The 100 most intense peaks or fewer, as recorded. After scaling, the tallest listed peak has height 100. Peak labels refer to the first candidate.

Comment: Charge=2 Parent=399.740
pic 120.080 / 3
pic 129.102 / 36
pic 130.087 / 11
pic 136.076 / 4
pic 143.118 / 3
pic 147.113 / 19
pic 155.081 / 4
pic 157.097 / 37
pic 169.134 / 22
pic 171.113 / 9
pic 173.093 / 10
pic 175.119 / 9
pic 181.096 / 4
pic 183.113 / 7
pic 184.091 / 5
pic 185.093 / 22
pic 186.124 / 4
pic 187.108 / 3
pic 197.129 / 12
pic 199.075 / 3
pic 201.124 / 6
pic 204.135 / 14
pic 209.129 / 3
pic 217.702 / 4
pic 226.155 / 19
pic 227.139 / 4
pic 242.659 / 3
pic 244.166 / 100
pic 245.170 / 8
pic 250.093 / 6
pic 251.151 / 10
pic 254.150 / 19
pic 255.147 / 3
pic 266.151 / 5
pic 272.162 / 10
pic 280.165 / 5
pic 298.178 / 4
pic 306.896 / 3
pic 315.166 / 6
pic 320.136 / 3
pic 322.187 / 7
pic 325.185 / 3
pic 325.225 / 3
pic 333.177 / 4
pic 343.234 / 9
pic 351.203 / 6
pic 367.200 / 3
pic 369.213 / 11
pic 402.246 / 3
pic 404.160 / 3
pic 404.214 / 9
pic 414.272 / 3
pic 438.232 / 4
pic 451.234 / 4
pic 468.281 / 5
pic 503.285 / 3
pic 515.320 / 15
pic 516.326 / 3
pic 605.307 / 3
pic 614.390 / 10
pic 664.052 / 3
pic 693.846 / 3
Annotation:
147.113  y(1) +K
244.166  y(2) +P
343.234  y(3) +V
414.272  y(4) +A
515.320  y(5) +T
614.390  y(6) +V
185.093  b(2) +SP
129.102  y(1)-H2O
130.087  y(1)-NH3
226.155  y(2)-H2O
227.139  y(2)-NH3
325.225  y(3)-H2O
266.151  b(3)-H2O
367.200  b(4)-H2O
438.232  b(5)-H2O
157.097  a(2)
143.118  int(AV-CO)
155.081  int(TA-H2O)
169.134  int(PV-CO)
171.113  int(AV)
173.093  int(TA)
183.113  int(VT-H2O)
197.129  int(PV)
201.124  int(VT)
254.150  int(VTA-H2O)
272.162  int(VTA)
280.165  int(PVT-H2O)
298.178  int(PVT)
369.213  int(PVTA)
468.281  int(PVTAV)
245.170  y(2) M+1
516.326  y(5) M+1
What it could be:
1) SPVTAVPK 99%
Elemental formula: C36H63N9O11; Cleavages seen: 6 of 7; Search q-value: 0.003; Observed mass: 797.465 Da; Stretches of unproven order: S1-P2

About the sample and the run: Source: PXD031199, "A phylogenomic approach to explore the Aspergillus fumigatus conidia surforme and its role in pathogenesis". Sample conditions: material: conidial surface peptides (trypsin shaving); medium: potato dextrose agar. Protein cleavage by trypsin. Acquisition was done on Q Exactive HF.